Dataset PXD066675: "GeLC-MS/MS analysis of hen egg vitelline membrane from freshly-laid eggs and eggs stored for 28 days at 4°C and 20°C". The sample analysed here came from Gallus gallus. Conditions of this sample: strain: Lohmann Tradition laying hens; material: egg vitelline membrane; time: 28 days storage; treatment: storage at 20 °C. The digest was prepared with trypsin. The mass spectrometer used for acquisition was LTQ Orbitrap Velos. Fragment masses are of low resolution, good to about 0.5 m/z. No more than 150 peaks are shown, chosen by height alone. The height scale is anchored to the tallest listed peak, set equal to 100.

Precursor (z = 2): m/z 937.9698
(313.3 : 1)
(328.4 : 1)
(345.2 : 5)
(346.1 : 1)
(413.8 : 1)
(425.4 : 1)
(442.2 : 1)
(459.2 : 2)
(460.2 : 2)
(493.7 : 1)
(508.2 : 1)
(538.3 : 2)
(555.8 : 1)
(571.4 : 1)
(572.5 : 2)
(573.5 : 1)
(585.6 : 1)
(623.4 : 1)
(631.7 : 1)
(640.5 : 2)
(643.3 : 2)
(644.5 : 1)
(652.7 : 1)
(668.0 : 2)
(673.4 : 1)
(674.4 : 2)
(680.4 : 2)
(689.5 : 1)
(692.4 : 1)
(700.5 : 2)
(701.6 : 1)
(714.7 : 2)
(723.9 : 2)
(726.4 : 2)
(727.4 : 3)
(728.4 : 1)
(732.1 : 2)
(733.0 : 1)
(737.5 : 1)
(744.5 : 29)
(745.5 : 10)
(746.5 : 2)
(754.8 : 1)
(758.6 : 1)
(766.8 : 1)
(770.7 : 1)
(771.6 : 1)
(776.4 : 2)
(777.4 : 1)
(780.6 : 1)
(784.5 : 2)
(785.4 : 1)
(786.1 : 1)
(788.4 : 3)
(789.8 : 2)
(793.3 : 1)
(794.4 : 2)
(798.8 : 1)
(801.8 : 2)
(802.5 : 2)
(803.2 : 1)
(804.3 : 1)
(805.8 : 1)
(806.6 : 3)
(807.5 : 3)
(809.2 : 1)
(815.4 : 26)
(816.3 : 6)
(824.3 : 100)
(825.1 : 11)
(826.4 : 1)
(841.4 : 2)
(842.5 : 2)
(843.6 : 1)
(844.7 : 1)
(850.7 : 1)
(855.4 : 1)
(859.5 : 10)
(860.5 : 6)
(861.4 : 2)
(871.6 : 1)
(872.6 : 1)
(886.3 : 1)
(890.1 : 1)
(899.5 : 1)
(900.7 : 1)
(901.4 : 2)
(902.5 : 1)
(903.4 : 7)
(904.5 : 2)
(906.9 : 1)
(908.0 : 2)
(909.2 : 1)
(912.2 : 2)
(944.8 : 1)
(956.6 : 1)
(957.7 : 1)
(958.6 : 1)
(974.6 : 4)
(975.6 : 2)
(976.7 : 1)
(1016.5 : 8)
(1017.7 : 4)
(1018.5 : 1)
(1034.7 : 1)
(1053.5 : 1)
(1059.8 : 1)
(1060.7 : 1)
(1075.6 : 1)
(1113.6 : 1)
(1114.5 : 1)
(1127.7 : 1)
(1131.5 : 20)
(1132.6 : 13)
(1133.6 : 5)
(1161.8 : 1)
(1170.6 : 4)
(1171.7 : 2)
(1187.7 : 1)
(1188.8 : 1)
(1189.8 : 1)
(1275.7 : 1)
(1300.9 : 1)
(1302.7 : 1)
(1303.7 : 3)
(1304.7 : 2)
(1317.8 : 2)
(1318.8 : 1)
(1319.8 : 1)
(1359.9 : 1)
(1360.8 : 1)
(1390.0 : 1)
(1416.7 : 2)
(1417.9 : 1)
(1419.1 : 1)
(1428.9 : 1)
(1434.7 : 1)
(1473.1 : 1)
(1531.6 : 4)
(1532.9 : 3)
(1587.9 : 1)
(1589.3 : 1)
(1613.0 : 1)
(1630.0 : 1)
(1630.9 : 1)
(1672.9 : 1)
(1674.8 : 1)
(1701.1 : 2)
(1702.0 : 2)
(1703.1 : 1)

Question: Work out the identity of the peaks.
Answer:
y3	345.2
y6	643.3
y7	744.5
y8	859.5
y9	974.6
y15++	824.3
b8	901.4
b9	1016.5
b10	1131.5
b12	1303.7
b13	1416.7
y8-NH3	842.5
y11-NH3	1170.6
y14-H2O	1531.6
y14-NH3	1532.9
y15-H2O++ or y15-NH3++	815.4
y6 13C	644.5
y8-NH3 13C	843.6
y8 13C	860.5
b8 13C	902.5
y9 13C	975.6
b9 13C	1017.7
b10 13C	1132.6
y11-NH3 13C	1171.7
b12 13C	1304.7
b13 13C	1417.9

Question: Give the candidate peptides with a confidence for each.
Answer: VEPSQFGRDDTALNGIR
Est. probability: 99%
Could also be: none

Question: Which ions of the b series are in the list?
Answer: b8, b9, b10, b12 and b13.

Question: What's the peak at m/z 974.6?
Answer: At m/z 974.6: y9, corresponding to the last 9 residues (DDTALNGIR), charge 1+.

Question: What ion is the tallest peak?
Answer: It is y15++ at m/z 824.3: the last 15 residues (PSQFGRDDTALNGIR), charge 2+.